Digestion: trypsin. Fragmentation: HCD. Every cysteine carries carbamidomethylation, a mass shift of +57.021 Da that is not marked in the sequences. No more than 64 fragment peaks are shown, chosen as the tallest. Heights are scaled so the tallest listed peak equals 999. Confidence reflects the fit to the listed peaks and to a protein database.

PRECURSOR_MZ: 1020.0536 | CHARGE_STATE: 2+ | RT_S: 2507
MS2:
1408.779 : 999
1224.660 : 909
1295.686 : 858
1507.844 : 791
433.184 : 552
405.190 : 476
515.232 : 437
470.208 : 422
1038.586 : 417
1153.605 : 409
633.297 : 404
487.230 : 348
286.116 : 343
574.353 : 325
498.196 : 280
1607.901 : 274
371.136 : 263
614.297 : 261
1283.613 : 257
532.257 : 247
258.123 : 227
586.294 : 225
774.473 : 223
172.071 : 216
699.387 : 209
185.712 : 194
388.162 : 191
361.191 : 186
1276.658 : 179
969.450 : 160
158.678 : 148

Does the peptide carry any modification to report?
None.

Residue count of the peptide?
Peptide length = 19 residues.

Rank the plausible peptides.
GNNFVVLAADTYSINSIIK
P(correct): 0.90

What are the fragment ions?
574.353 y5, 774.473 y7, 1038.586 y9, 1153.605 y10, 1224.660 y11, 1295.686 y12, 1408.779 y13, 1507.844 y14, 172.071 b2, 286.116 b3, 433.184 b4, 532.257 b5, 515.232 b5-NH3, 614.297 b6-NH3, 258.123 a3, 405.190 a4, 361.191 internal-NFV

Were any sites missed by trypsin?
None present.

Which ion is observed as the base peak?
Peak at m/z 1408.779, assigned y13: the last 13 residues (LAADTYSINSIIK), charge 1+.